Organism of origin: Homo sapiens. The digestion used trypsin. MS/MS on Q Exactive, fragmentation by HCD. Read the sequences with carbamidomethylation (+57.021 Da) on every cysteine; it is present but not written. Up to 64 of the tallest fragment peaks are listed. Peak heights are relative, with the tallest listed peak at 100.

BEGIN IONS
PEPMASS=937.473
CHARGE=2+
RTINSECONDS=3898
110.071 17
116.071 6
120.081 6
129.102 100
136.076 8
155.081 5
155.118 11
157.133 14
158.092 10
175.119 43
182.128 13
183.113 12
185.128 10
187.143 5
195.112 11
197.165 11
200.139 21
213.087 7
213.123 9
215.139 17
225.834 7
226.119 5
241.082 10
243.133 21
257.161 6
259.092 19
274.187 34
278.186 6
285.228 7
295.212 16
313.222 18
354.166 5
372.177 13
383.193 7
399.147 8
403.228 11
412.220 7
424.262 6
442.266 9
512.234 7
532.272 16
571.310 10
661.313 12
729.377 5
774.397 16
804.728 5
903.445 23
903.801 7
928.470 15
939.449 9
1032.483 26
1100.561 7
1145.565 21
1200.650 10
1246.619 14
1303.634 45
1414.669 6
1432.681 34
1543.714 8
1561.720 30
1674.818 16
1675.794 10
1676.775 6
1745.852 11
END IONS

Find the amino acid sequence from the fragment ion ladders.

The precursor at m/z 937.473, charge 2+, has a neutral mass of 1872.931 Da.

The y series goes from the C-terminus, and its starting value is water plus a proton (19.018):
y1 175.119: +156.101 = R
y2 274.187: +99.068 = V
y3 403.228: +129.041 = E
y4 532.272: +129.044 = E
y5 661.313: +129.041 = E
y6 774.397: +113.084 = L/I
y7 903.445: +129.048 = E
y8 1032.483: +129.038 = E
y9 1145.565: +113.082 = L/I
y10 1246.619: +101.054 = T
y11 1303.634: +57.015 = G
y12 1432.681: +129.047 = E
y13 1561.720: +129.039 = E
y14 1674.818: +113.098 = L/I
y15 1745.852: +71.034 = A
The last y ion falls 128.09 short of MH+, which corresponds to K

b series | from N-terminus | start H+ (1.007):
b2 200.139: +199.132 = maybe A + K; order not shown
b3 313.222: +113.083 = L/I
b4 442.266: +129.044 = E
b5 571.310: +129.044 = E
b7 729.377: +158.067 = maybe A + S, or G + T; order not shown

matched_peptide = KAIEEGTLEEIEEEVR; calculated_mass = 1872.932 Da. The masses do not tell L from I, so that choice is not read from the ladders.

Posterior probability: 99%
Annotated peaks:
y1 175.119
y2 274.187
y3 403.228
y4 532.272
y5 661.313
y6 774.397
y7 903.445
y8 1032.483
y9 1145.565
y10 1246.619
y11 1303.634
y12 1432.681
y13 1561.720
y14 1674.818
y15 1745.852
b2 200.139
b3 313.222
b4 442.266
b5 571.310
b7 729.377
y1-17 158.092
y2-17 257.161
y12-18 1414.669
y13-18 1543.714
b2-18 182.128
b2-17 183.113
b3-18 295.212
a3 285.228
precursor-18^2+ 928.470
int. AI-28 157.133
int. AI 185.128
int. TL-28 187.143
int. TL 215.139
int. EE-18 241.082
int. IE 243.133
int. EE 259.092
int. IEE-18 354.166
int. IEE 372.177